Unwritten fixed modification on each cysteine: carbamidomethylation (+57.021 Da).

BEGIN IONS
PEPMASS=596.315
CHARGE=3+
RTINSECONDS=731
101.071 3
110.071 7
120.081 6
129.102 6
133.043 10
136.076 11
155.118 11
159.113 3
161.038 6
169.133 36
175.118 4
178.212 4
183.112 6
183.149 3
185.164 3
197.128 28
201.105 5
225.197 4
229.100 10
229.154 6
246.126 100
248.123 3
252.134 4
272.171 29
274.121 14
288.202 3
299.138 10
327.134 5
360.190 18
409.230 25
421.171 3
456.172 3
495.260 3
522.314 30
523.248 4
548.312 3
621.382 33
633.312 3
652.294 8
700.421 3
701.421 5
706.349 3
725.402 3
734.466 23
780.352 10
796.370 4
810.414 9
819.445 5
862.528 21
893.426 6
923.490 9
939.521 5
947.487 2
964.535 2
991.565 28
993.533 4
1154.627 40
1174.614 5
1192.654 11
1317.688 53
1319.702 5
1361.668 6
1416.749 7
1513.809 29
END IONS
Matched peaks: 175.118 y1, 272.171 y2, 409.230 y3, 522.314 y4, 621.382 y5, 734.466 y6, 862.528 y7, 991.565 y8, 1154.627 y9, 1317.688 y10, 1416.749 y11, 1513.809 y12, 274.121 b2, 796.370 b6, 1361.668 b11-NH3, 133.043 a1, 246.126 a2, 169.133 internal-PV-CO, 197.128 internal-PV, 299.138 internal-YY-CO, 327.134 internal-YY, 360.190 internal-PVY, 421.171 internal-YEQ, 456.172 internal-YYE, 652.294 internal-PVYYE, 780.352 internal-PVYYEQ, 101.071 imm Q, 110.071 imm H, 136.076 imm Y
Candidate peptides: {"CLPVYYEQLVLHPR": "99%"}
Mods: only the fixed ones | Elemental formula: C83H127N21O21S | Cleavages seen: 12 of 13 | Neutral mass: 1785.923 Da

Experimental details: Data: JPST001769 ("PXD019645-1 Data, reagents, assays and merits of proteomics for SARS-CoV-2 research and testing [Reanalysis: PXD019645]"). The enzyme used for digestion was trypsin. MS/MS acquired on Orbitrap Fusion Lumos.